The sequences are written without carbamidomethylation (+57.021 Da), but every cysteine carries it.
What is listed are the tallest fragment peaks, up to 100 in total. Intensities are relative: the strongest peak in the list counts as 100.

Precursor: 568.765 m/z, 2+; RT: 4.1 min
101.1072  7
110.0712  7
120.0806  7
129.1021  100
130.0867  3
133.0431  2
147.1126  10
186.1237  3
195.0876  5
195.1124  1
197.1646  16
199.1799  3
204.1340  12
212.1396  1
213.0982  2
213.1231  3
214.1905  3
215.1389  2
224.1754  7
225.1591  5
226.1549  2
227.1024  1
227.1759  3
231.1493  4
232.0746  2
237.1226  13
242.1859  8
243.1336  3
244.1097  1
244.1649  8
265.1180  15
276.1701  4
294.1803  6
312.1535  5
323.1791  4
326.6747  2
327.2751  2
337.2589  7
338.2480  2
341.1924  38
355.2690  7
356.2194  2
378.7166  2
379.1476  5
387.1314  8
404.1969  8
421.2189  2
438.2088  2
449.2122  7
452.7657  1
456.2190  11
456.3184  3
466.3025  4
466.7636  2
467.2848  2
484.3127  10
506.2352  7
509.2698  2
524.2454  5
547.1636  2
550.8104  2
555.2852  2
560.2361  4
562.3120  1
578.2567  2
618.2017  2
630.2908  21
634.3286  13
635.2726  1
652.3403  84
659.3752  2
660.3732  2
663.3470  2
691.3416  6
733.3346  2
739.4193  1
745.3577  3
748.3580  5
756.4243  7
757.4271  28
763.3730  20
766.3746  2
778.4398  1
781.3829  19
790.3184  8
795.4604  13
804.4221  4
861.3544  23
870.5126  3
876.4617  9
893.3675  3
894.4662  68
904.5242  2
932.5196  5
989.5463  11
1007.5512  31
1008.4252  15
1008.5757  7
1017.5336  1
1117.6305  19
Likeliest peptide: KFACPECPK (90%)
Molecular formula: C49H77N13O14S2; Cleavages seen: 7 of 8; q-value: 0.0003; Neutral mass: 1135.515 Da; Residues whose order the peaks leave open: P5-E6
Fragment assignments: 101.1072 (a1), 120.0806 (F immonium), 129.1021 (y1-H2O), 130.0867 (y1-NH3), 133.0431 (C(cam) immonium), 147.1126 (y1), 226.1549 (y2-H2O), 244.1649 (y2), 276.1701 (b2), 404.1969 (y3), 630.2908 (y5), 733.3346 (b6), 790.3184 (y6), 861.3544 (y7), 893.3675 (b7), 1008.4252 (y8)

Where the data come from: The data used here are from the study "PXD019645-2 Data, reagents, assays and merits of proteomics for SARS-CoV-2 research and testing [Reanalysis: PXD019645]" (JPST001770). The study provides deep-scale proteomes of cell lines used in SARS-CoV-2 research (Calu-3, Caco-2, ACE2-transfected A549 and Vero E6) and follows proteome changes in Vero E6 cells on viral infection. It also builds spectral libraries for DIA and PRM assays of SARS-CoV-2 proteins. Digested with trypsin. Instrument: Orbitrap Fusion Lumos.